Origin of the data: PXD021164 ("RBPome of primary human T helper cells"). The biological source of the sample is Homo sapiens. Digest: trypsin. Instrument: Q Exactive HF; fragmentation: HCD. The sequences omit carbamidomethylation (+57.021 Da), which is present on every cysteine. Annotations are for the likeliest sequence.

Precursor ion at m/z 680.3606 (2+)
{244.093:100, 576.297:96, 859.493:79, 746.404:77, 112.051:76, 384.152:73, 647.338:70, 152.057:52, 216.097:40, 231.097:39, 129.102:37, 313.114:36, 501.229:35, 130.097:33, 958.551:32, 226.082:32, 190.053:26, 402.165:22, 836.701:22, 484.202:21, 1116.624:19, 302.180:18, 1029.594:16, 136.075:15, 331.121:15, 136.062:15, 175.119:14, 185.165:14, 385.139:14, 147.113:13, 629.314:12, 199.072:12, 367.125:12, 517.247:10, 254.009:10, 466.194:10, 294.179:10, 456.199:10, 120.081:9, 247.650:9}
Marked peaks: y1-H2O (129.102); y1 (147.113); a2 (216.097); b2-H2O (226.082); b2 (244.093); b3-H2O (313.114); b3 (331.121); b4-H2O (384.152); b4-NH3 (385.139); b4 (402.165); b5-NH3 (484.202); b5 (501.229); y6 (576.297); y7-H2O (629.314); y7 (647.338); y8 (746.404); y9 (859.493); y10 (958.551); y11 (1029.594); y12 (1116.624)
Candidates, best first: {"NESAVIVAPTSSGK": "99%"}
Modified residues: none; Calculated monoisotopic mass: 1358.7042 Da; Mass error: +1.8 ppm; Intensity explained: 67%; Bond coverage: 8 of 13; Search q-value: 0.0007; Precursor neutral mass: 1358.707 Da